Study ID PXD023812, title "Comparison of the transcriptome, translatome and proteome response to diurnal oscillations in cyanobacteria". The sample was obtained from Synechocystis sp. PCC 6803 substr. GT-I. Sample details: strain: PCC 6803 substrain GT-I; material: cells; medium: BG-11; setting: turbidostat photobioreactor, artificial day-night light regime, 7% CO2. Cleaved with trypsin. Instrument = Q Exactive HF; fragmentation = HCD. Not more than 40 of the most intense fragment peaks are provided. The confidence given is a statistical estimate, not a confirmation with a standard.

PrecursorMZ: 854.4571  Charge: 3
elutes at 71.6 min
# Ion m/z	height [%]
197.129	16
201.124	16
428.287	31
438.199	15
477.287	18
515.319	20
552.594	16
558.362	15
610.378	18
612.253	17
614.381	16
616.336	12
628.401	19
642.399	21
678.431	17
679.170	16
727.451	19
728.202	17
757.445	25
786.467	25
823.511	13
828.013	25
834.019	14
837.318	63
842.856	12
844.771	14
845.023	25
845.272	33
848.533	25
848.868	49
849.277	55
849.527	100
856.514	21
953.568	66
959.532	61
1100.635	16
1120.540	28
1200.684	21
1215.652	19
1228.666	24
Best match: VEGTLM(+15.99)QPTFIIDFPVEISPLAK - 0.90
Mods: oxidation on M6; Calculated mass: 2560.3499 Da; Matched intensity: 26%; Taxon: Synechocystis sp.; Observed mass: 2560.349 Da; Order not shown by the fragments: V1-F10, P20-K23
Identified fragments:
m/z 201.12: a2
m/z 428.29: y4
m/z 477.29: y9²⁺
m/z 515.32: y5
m/z 628.40: y6
m/z 757.45: y7
m/z 856.51: y8
m/z 953.57: y9
m/z 1100.64: y10
m/z 1120.54: b10
m/z 1215.65: y11